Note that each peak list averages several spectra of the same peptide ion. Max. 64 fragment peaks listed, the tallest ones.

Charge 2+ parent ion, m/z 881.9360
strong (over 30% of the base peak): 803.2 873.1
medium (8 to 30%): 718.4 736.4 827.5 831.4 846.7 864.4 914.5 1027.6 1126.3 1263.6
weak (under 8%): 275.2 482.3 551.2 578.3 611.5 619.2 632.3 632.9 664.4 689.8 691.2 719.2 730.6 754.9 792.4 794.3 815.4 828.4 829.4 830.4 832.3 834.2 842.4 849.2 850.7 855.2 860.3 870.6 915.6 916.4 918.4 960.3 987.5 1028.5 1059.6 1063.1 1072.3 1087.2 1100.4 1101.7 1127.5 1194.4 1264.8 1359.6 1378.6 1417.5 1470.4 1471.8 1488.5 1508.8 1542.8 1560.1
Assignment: GTPEDHVISYLFEAGK [very high]
Mods: none; Elemental formula: C80H119N19O26; Bond coverage: 9 of 15; From protein: Meiotically up-regulated gene 35 protein (mug35, O94435); Position in protein: 80-95; Residues the ladder does not order: G1-T2, P3-D5, H6-V7, A14-K16
Explained peaks:
  275.2 y(3)
  482.3 b(5)-H2O
  551.2 y(5)
  619.2 b(6)-H2O
  664.4 y(6)
  718.4 b(7)-H2O
  736.4 b(7)
  803.2 y(14)^2
  827.5 y(7)
  828.4 y(7) iso1
  831.4 b(8)-H2O
  832.3 b(8)-H2O iso1
  873.1 parent-H2O^2
  914.5 y(8)
  915.6 y(8) iso1
  918.4 b(9)-H2O
  1027.6 y(9)
  1028.5 y(9) iso1
  1263.6 y(11)
  1359.6 b(12)

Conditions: Material from Schizosaccharomyces pombe was analysed. Peptide fragmentation: CID. Fragment tolerance: 0.5 m/z.